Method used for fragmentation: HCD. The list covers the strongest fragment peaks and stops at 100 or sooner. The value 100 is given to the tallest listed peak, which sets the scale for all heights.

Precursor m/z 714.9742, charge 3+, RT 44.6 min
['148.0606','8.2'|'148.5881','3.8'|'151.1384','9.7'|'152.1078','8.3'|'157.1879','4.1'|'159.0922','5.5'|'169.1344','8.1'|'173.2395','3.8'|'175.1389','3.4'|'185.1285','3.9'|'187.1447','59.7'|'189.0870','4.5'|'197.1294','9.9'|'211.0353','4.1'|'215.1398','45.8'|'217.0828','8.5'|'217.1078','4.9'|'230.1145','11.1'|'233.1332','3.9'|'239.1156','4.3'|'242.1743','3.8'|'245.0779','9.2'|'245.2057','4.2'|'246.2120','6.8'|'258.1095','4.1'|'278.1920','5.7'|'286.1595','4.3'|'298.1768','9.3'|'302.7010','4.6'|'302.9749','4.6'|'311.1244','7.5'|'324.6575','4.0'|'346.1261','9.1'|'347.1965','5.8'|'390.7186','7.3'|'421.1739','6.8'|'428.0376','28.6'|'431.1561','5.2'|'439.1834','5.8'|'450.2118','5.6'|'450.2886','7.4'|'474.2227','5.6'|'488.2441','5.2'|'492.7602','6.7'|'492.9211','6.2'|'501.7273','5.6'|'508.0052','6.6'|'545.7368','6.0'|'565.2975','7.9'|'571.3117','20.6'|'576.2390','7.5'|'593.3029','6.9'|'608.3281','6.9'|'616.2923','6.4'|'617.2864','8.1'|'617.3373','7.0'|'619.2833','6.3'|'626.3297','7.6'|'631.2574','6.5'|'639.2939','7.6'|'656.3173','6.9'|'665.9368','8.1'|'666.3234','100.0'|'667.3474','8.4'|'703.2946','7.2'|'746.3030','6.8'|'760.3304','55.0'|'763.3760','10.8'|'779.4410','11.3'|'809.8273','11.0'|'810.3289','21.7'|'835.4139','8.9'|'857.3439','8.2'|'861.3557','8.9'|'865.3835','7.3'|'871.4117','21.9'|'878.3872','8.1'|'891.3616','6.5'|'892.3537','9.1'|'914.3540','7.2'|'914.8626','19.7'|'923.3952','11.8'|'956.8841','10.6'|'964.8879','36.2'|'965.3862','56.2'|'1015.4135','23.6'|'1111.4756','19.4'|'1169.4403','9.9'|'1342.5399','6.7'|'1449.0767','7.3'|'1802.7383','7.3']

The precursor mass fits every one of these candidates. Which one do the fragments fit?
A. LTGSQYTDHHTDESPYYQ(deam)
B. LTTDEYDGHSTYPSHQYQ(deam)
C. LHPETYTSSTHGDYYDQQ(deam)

Chosen: B (LTTDEYDGHSTYPSHQYQ(deam)).

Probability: 0.99
Fragment assignments: 148.0606 [y1]; 311.1244 [y2]; 439.1834 [y3]; 576.2390 [y4]; 760.3304 [y6]; 923.3952 [y7]; 1111.4756 [y9]; 914.3540 [y15^2]; 964.8879 [y16^2]; 1015.4135 [y17^2]; 215.1398 [b2]; 421.1739 [y3-18]; 197.1294 [b2-18]; 298.1768 [b3-18]; 187.1447 [a2]; 346.1261 [int. TDE]; 450.2118 [int. PSHQ]; 965.3862 [y16^2+i]